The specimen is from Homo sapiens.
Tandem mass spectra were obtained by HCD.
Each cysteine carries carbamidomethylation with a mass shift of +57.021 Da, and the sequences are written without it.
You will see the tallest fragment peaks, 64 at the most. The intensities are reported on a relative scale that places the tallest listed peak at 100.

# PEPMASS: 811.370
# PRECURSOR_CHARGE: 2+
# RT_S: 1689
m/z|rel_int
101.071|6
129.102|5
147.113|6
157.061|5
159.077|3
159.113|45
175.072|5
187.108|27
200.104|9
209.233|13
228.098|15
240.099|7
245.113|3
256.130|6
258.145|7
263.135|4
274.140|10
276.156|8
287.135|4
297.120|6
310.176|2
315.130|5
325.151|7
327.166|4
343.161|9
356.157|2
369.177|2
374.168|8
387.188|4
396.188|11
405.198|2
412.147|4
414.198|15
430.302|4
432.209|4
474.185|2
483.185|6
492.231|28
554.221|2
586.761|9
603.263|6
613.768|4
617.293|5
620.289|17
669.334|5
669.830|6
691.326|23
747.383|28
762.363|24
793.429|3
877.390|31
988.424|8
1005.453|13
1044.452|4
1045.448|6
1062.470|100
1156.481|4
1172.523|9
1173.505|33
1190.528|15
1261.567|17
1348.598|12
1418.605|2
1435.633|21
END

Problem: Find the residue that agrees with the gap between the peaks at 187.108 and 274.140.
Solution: A difference of 87.032 is observed; it matches serine (S), residue mass 87.032.

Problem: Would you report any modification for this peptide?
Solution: No modifications to list.

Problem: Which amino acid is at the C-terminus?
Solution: K, that is, lysine.

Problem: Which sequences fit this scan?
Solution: SVSSAQGQDAAQSEEK (0.99)

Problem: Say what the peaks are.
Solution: y10 at 1062.470 | a2 at 159.113 | y11-NH3 at 1173.505 | y8 at 877.390 | y4 at 492.231 | b2 at 187.108 | y7 at 762.363 | y6 at 691.326 | y14 at 1435.633 | y5 at 620.289 | y12 at 1261.567 | y11 at 1190.528 | b5-H2O at 414.198 | y9 at 1005.453 | y13 at 1348.598 | b3 at 274.140 | b4-H2O at 343.161 | y11-H2O at 1172.523 | int AQ at 200.104 | y11-H2O++ at 586.761 | y9-NH3 at 988.424 | y2 at 276.156 | int SSAQ at 374.168 | y2-H2O at 258.145 | y10-NH3 at 1045.448 | y1 at 147.113 | b3-H2O at 256.130 | y5-NH3 at 603.263 | immonium Q at 101.071 | int SS at 175.072 | b7 at 617.293 | int QDA at 315.130 | int SS-H2O at 157.061 | y1-H2O at 129.102 | y3-H2O at 387.188 | b5 at 432.209 | int SAQ at 287.135 | y10-H2O at 1044.452 | int SA at 159.077 | y14-NH3 at 1418.605 | int QSEE at 474.185 | y3 at 405.198

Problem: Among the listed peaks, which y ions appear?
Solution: y1, y2, y3, y4, y5, y6, y7, y8, y9, y10, y11, y12, y13 and y14.

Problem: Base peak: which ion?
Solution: m/z 1062.470, ion y10, the last 10 residues (GQDAAQSEEK), charge 1+.